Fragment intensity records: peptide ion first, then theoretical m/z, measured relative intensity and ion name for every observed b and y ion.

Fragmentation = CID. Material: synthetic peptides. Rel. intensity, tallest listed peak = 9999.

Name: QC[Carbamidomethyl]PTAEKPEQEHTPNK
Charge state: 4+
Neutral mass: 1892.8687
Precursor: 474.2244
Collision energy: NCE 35
m/z | INTENSITY | Ion
----- | ----- | -----
147.113 | 36 | y1
199.443 | 74 | y5^3
230.132 | 34 | y4^2
242.457 | 3 | y6^3
261.156 | 40 | y2
285.144 | 8 | y7^3
289.096 | 178 | b2
298.661 | 71 | y5^2
328.158 | 9 | y8^3
358.208 | 225 | y3
360.509 | 146 | y9^3
363.182 | 38 | y6^2
386.149 | 16 | b3
403.207 | 232 | y10^3
408.189 | 12 | b7^2
427.212 | 68 | y7^2
446.221 | 149 | y11^3
456.716 | 278 | b8^2
459.256 | 480 | y4
469.900 | 3 | y12^3
479.214 | 19 | b12^3
487.197 | 55 | b4
491.733 | 157 | y8^2
503.583 | 307 | y13^3
521.237 | 72 | b9^2
535.934 | 9999 | y14^3
540.259 | 1222 | y9^2
545.247 | 44 | b14^3
558.234 | 10 | b5
583.262 | 345 | b15^3
585.266 | 52 | b10^2
589.277 | 219 | y15^3
596.315 | 106 | y5
604.307 | 166 | y10^2
687.277 | 42 | b6
704.347 | 275 | y12^2
718.317 | 3 | b12^2
725.358 | 25 | y6
754.871 | 124 | y13^2
768.841 | 8 | b13^2
803.397 | 29 | y14^2
815.372 | 9 | b7
817.367 | 2 | b14^2
853.416 | 12 | y7
874.389 | 2 | b15^2
883.412 | 1 | y15^2
982.459 | 4 | y8
1079.512 | 3 | y9

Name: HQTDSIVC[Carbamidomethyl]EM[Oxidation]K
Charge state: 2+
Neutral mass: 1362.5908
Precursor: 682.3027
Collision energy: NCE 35
m/z | INTENSITY | Ion
----- | ----- | -----
266.125 | 3100 | b2
285.119 | 55 | b5^2
294.148 | 938 | y2
341.649 | 470 | y5^2
341.661 | 470 | b6^2
367.172 | 369 | b3
391.196 | 57 | b7^2
423.191 | 307 | y3
482.199 | 2619 | b4
499.220 | 44 | y8^2
535.732 | 1263 | b9^2
569.231 | 669 | b5
583.221 | 3742 | y4
609.250 | 236 | b10^2
613.773 | 2517 | y10^2
781.384 | 3086 | b7
795.374 | 488 | y6
882.406 | 3469 | y7
941.415 | 884 | b8
997.433 | 1833 | y8
1070.457 | 2666 | b9
1098.481 | 9999 | y9
1217.493 | 614 | b10
1226.539 | 2297 | y10

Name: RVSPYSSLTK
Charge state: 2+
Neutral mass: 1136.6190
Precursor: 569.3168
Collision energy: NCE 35
m/z | INTENSITY | Ion
----- | ----- | -----
248.160 | 3435 | y2
256.177 | 186 | b2
268.158 | 6 | y5^2
302.166 | 486 | b5^2
343.209 | 953 | b3
345.682 | 25 | b6^2
361.245 | 745 | y3
389.198 | 262 | b7^2
440.262 | 273 | b4
441.732 | 54 | y8^2
445.740 | 171 | b8^2
448.277 | 1088 | y4
491.266 | 14 | y9^2
496.264 | 3213 | b9^2
535.309 | 934 | y5
603.325 | 1859 | b5
690.357 | 1872 | b6
698.372 | 108 | y6
777.389 | 4936 | b7
795.425 | 1105 | y7
882.457 | 576 | y8
890.473 | 9999 | b8
981.525 | 896 | y9
991.521 | 7104 | b9

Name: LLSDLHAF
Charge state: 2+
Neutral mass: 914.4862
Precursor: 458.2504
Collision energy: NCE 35
m/z | INTENSITY | Ion
----- | ----- | -----
166.086 | 338 | y1
227.175 | 3051 | b2
237.123 | 85 | y2
244.137 | 5 | y4^2
301.650 | 9 | y5^2
314.207 | 218 | b3
340.192 | 40 | b6^2
345.166 | 137 | y6^2
374.182 | 240 | y3
375.711 | 541 | b7^2
401.708 | 123 | y7^2
429.234 | 316 | b4
487.266 | 440 | y4
542.318 | 71 | b5
602.293 | 393 | y5
679.377 | 98 | b6
689.325 | 9999 | y6
750.414 | 273 | b7
802.409 | 319 | y7

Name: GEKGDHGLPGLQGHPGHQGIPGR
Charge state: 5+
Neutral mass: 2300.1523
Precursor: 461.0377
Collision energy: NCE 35
m/z | INTENSITY | Ion
----- | ----- | -----
158.087 | 22 | b3^2
165.100 | 153 | y3^2
175.119 | 137 | y1
187.071 | 286 | b2
221.642 | 14 | y4^2
232.140 | 118 | y2
244.111 | 9 | b5^2
250.153 | 4 | y5^2
265.465 | 2 | b8^3
274.484 | 24 | y8^3
297.815 | 4 | b9^3
306.835 | 48 | y9^3
312.640 | 403 | b6^2
314.182 | 376 | y6^2
315.166 | 35 | b3
316.823 | 4 | b10^3
329.193 | 3027 | y3
341.151 | 781 | b7^2
352.521 | 110 | y10^3
354.517 | 30 | b11^3
372.188 | 100 | b4
382.712 | 463 | y7^2
397.693 | 2474 | b8^2
411.222 | 166 | y8^2
416.211 | 155 | b13^3
442.277 | 345 | y4
446.220 | 417 | b9^2
451.909 | 1017 | y13^3
461.897 | 6 | b14^3
470.916 | 96 | y14^3
474.730 | 253 | b10^2
487.215 | 2654 | b5
494.248 | 1404 | b15^3
499.299 | 726 | y5
503.267 | 9999 | y15^3
528.278 | 148 | y10^2
531.272 | 333 | b11^2
540.962 | 150 | y16^3
556.789 | 611 | y11^2
558.941 | 1557 | b17^3
559.969 | 391 | y17^3
595.302 | 149 | b12^2
601.628 | 118 | b18^3
620.635 | 1088 | b19^3
620.818 | 1088 | y12^2
623.812 | 296 | b13^2
624.274 | 296 | b6
627.357 | 224 | y6
643.998 | 23 | y19^3
658.329 | 78 | b20^3
677.360 | 115 | y13^2
681.295 | 187 | b7
690.680 | 7 | b21^3
692.342 | 82 | b14^2
705.871 | 160 | y14^2
740.868 | 6 | b15^2
748.718 | 15 | y22^3
754.397 | 170 | y15^2
764.416 | 30 | y7
769.379 | 69 | b16^2
794.379 | 467 | b8
821.438 | 32 | y8
839.450 | 6 | y17^2
891.432 | 4 | b9
918.490 | 32 | y9
930.448 | 26 | b19^2
948.453 | 4 | b10
965.493 | 4 | y19^2
1246.617 | 2 | b13
1353.714 | 4 | y13

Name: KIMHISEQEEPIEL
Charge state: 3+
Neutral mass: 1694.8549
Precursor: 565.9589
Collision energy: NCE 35
m/z | INTENSITY | Ion
----- | ----- | -----
187.117 | 86 | b3^2
242.186 | 62 | b2
261.145 | 1108 | y2
312.189 | 36 | b5^2
355.705 | 21 | b6^2
373.227 | 40 | b3
374.229 | 32 | y3
420.226 | 50 | b7^2
471.281 | 1088 | y4
484.255 | 131 | b8^2
510.286 | 124 | b4
600.324 | 174 | y5
613.298 | 3083 | b10^2
623.370 | 186 | b5
661.824 | 1061 | b11^2
662.325 | 1061 | y11^2
710.402 | 98 | b6
718.366 | 9999 | b12^2
727.845 | 294 | y12^2
839.444 | 170 | b7
857.425 | 17 | y7
967.503 | 35 | b8
986.468 | 16 | y8
1073.500 | 2 | y9
1096.546 | 15 | b9
1225.588 | 50 | b10
1323.643 | 8 | y11

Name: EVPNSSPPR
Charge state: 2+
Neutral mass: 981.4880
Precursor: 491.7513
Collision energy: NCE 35
m/z | INTENSITY | Ion
----- | ----- | -----
175.119 | 18 | y1
229.118 | 311 | b2
272.148 | 57 | y5^2
272.172 | 57 | y2
326.171 | 4 | b3
369.224 | 2157 | y3
377.696 | 9999 | y7^2
427.230 | 17 | y8^2
440.214 | 19 | b4
456.257 | 430 | y4
527.246 | 52 | b5
543.289 | 134 | y5
614.278 | 147 | b6
657.331 | 66 | y6
711.331 | 8 | b7
754.384 | 1138 | y7
808.384 | 15 | b8
853.453 | 27 | y8